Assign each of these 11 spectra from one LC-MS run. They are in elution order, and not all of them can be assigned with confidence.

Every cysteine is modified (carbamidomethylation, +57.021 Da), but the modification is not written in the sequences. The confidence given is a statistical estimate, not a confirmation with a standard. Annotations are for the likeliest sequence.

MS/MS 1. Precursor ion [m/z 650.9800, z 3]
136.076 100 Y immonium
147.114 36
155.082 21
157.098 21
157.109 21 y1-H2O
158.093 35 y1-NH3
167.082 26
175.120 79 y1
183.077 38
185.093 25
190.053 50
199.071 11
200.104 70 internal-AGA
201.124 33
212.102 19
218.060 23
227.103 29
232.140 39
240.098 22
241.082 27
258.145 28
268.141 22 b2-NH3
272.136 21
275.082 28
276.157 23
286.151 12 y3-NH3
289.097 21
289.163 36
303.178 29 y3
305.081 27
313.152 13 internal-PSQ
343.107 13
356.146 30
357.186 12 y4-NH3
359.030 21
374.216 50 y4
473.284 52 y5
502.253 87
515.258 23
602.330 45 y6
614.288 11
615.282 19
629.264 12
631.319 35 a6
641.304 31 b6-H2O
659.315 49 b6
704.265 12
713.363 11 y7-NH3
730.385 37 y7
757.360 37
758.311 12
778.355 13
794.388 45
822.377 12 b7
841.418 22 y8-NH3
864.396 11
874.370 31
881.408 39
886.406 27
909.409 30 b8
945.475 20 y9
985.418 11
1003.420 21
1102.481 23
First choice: RQSEGTYSPSQQEVAGAR
Match probability: 0.99
Modified residues: none
Precursor mass error: -0.5 ppm
Neutral mass: 1949.918 Da

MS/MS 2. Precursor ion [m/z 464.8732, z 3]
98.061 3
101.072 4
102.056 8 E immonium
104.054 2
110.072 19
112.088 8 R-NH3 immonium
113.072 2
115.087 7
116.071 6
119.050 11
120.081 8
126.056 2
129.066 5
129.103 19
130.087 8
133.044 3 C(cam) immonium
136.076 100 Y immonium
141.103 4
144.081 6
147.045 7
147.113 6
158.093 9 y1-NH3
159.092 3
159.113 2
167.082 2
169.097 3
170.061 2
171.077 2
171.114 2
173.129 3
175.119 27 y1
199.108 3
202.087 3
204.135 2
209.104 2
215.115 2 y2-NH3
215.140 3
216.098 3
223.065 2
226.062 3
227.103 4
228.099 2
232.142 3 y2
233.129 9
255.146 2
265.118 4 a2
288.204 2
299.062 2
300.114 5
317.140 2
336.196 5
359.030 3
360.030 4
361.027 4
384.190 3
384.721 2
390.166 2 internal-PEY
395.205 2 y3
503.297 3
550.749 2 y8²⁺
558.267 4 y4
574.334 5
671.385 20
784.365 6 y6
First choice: YECRPEYYGR
Match probability: 0.99
Modified residues: only the fixed ones
Precursor mass error: +3.5 ppm
Neutral mass: 1391.598 Da

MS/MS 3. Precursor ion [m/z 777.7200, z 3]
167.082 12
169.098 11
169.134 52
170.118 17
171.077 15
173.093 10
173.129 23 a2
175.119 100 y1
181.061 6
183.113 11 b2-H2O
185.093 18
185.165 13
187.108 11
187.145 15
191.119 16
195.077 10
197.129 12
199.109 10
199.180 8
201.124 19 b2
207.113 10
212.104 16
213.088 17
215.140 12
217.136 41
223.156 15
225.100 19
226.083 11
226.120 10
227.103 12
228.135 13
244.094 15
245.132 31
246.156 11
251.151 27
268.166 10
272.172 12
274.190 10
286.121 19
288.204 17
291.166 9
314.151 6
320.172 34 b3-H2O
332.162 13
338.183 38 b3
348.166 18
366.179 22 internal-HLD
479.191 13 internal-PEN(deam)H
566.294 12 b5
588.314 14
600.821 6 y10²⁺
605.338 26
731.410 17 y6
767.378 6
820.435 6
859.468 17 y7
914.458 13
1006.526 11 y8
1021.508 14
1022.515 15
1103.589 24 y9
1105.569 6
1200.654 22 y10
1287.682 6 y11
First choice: SLHLDPEN(deam)HSPPFQTINVER
Match probability: 0.95
Next best: SLHLDPENHSPPFQTINVER isolated at M+1 0.05
Either deamidation, or the instrument picked a heavier isotope.
Modified residues: deamidation on N8
Precursor mass error: +3.9 ppm
Neutral mass: 2330.138 Da

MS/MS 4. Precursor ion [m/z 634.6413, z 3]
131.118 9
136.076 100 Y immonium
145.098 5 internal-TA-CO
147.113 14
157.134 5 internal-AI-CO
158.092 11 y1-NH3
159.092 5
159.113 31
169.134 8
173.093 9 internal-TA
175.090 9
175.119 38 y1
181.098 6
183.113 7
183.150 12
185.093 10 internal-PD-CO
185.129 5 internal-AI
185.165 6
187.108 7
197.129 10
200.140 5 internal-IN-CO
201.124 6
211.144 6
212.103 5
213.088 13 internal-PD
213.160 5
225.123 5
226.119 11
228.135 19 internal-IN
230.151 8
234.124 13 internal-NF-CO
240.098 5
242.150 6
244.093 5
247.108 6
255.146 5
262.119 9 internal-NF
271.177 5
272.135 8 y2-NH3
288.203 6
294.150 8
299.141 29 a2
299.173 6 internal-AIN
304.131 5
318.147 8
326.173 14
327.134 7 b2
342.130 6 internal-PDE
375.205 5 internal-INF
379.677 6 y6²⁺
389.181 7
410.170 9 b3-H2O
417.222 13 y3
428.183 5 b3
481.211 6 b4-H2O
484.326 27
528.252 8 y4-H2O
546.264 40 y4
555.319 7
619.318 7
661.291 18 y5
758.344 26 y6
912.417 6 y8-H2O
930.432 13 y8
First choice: YYTAINFVATPDEQNR
Match probability: 0.99
Modified residues: none
Precursor mass error: +3.4 ppm
Neutral mass: 1900.902 Da

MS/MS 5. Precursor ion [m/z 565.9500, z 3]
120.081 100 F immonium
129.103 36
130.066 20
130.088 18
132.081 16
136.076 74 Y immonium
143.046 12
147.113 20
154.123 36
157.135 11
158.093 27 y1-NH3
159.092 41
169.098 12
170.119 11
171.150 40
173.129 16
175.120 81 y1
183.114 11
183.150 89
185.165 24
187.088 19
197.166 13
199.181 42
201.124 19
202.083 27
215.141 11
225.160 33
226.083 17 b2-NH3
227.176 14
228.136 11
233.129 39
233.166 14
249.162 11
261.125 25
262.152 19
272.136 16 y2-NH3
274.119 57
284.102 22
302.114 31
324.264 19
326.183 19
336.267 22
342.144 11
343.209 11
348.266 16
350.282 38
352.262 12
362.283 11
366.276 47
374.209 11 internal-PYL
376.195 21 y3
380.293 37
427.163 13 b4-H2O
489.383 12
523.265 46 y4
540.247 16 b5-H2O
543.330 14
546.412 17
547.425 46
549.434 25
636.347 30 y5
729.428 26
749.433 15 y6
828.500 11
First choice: QNSN(deam)IEPYLIFSNR
Match probability: 0.35
Next best: Q(deam)NSNIEPYLIFSNR 0.35; QN(deam)SNIEPYLIFSNR 0.20
These differ only in where the modification sits.
Neutral mass: 1694.828 Da

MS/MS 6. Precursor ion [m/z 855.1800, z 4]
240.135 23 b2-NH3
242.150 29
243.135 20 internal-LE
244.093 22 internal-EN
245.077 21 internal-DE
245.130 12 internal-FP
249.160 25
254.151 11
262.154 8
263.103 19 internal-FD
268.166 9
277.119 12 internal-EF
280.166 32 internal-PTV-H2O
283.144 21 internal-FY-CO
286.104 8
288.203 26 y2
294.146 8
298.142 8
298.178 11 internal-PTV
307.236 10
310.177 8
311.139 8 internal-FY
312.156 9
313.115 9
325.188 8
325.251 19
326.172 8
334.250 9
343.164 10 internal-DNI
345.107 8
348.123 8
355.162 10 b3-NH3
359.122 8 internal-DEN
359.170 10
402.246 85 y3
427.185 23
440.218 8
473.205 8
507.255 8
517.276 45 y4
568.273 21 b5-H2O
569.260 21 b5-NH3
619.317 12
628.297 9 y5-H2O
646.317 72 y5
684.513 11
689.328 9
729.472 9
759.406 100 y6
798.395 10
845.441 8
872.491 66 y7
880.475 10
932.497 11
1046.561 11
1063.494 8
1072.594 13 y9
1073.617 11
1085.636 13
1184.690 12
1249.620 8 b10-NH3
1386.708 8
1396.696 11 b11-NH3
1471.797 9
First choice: QKDVDKEFYLFPTVFDENESLLLEDNIR isolated at M+1
Match probability: 0.85
Next best: other 0.15
Modified residues: none
Neutral mass: 3416.691 Da (M+1 peak)

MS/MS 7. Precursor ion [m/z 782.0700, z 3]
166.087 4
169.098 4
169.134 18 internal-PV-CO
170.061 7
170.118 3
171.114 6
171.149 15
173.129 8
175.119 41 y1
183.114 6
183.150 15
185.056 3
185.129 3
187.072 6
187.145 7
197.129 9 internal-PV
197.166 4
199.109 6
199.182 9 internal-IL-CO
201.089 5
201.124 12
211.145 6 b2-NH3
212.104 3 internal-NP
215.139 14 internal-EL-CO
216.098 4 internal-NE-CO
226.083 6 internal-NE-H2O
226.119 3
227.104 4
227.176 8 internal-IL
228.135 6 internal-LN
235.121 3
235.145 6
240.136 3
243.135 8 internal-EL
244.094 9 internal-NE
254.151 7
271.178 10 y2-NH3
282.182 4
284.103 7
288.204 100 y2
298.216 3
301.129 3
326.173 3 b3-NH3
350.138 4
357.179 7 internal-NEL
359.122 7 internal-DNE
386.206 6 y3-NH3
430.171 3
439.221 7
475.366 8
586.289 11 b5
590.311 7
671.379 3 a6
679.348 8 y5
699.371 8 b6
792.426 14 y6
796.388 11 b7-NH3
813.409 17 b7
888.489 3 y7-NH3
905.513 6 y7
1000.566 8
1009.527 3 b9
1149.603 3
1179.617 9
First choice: KVDNELNPVWN(deam)EILEFDLR
Match probability: 0.70
Next best: KVDNELNPVWNEILEFDLR isolated at M+1 0.25
Either deamidation, or the instrument picked a heavier isotope.
Neutral mass: 2343.188 Da

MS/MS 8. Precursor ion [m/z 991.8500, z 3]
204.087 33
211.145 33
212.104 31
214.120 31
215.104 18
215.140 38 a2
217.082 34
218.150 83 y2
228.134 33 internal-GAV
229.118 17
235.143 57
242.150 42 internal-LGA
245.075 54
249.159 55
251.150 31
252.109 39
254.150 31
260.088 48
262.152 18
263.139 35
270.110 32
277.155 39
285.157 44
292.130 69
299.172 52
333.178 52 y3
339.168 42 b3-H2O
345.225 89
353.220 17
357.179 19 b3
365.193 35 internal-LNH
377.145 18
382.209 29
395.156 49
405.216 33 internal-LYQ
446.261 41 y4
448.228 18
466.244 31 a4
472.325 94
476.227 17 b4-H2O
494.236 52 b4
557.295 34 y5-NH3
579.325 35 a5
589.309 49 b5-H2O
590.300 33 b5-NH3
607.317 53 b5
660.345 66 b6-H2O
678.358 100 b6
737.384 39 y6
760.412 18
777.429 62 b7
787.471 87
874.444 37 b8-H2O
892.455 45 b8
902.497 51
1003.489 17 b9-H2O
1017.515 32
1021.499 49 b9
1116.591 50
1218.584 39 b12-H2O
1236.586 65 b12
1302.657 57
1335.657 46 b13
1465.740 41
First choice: ELNHLAVDEASGVVYLGAVN(deam)ALYQLDAK
Match probability: 0.60
Next best: ELNHLAVDEASGVVYLGAVNALYQLDAK isolated at M+1 0.25
Either deamidation, or the instrument picked a heavier isotope.
Neutral mass: 2972.528 Da

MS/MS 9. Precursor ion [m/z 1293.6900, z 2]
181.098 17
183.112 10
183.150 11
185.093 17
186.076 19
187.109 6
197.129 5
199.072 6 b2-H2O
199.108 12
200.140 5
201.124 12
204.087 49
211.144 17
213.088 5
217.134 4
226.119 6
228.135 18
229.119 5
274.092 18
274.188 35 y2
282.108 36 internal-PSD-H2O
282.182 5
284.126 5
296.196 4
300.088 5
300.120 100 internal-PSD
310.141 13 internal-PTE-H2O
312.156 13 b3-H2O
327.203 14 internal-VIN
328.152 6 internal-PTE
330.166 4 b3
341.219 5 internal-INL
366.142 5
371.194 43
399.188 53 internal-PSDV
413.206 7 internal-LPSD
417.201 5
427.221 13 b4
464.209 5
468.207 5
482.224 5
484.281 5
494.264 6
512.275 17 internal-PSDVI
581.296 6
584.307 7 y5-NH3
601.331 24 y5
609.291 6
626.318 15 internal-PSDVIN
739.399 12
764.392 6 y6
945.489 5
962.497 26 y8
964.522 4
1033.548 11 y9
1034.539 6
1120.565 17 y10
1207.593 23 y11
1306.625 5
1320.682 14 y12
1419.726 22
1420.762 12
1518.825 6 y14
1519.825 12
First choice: ESLPSDVINLVVLSSAPTYPTEVR
Match probability: 0.99
Modified residues: none
Precursor mass error: +2.6 ppm
Neutral mass: 2585.365 Da

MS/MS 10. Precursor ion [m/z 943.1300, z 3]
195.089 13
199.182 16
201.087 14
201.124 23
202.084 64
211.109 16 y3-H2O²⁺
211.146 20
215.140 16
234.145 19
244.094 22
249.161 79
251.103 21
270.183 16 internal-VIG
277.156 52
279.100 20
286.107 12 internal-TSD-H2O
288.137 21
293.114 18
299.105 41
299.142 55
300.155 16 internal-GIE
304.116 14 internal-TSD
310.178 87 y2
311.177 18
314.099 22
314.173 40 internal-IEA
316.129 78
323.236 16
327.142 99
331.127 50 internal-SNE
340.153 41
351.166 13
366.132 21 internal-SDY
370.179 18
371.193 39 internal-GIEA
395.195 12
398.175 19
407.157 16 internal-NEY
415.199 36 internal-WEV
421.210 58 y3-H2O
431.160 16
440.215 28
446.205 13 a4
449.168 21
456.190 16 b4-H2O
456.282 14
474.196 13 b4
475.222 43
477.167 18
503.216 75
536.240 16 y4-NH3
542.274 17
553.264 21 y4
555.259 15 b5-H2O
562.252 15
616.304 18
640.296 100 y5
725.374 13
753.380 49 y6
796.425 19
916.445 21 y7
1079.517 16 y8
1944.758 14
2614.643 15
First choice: GTWEVIGIEALTSDYLYYISNEYK
Match probability: 0.90
Modified residues: none
Precursor mass error: +1.5 ppm
Neutral mass: 2826.368 Da

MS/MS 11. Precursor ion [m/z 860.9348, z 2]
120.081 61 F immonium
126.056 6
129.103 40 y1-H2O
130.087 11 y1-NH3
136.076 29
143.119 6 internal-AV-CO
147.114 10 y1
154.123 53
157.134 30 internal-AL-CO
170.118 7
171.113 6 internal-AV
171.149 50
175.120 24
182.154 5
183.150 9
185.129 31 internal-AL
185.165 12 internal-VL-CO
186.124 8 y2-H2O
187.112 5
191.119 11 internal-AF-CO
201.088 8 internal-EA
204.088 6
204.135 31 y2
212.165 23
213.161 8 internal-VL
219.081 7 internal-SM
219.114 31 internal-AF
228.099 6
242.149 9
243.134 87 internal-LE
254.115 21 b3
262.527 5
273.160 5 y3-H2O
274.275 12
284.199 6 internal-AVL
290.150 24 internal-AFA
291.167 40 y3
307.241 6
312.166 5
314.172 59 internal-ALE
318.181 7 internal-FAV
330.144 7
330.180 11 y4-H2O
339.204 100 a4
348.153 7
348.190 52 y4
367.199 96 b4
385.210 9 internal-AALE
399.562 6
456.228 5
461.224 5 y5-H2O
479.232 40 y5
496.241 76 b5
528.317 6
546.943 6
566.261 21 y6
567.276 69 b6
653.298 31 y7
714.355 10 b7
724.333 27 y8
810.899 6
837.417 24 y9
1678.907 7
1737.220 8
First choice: (pyro)-QAALEAFAVLASSMGSGK
Match probability: 0.99
Modified residues: cyclisation to pyroglutamate on the N-terminus
Precursor mass error: +2.8 ppm
Neutral mass: 1719.855 Da

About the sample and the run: This one is from Homo sapiens. Sample conditions: material: urinary exosomes. Protein digestion was performed with trypsin. Fragment ions were generated by HCD.